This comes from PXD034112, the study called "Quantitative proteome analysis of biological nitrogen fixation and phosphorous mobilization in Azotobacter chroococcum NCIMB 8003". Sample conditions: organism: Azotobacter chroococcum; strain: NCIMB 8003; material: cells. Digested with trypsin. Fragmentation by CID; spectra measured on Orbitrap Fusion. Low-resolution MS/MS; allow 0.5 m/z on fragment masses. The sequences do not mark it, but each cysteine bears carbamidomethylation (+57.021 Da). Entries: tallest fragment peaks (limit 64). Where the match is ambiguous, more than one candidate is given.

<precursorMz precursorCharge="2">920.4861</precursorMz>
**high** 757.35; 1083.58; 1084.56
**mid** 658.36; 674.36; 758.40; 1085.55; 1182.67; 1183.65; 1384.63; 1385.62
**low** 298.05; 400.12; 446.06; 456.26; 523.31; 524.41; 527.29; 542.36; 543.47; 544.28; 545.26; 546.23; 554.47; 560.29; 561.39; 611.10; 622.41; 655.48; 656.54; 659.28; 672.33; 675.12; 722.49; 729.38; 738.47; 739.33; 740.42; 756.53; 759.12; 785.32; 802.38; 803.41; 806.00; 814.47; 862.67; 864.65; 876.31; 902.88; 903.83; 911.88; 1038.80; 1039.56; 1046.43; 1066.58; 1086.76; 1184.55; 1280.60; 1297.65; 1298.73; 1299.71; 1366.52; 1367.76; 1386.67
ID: LVDKSDVPALQNCPQR
ID confidence: 0.50
Alternatives: IVDKSDVPALQNCPQR (prob. 0.50)
Neutral mass: 1838.958 Da
Peak assignments (best match):
y3 400.12
b4 456.26
b5 543.47
y4 560.29
b6 658.36
b6 isotope 659.28
y5 674.36
a7 729.38
b7 757.35
b7 isotope 758.40
y6-17 785.32
y6 802.38
y6 isotope 803.41
y14^2+ 814.47
y9-17 1066.58
y9 1083.58
y9 isotope 1084.56
y10 1182.67
y11 1297.65
y11 isotope 1298.73
y12 1384.63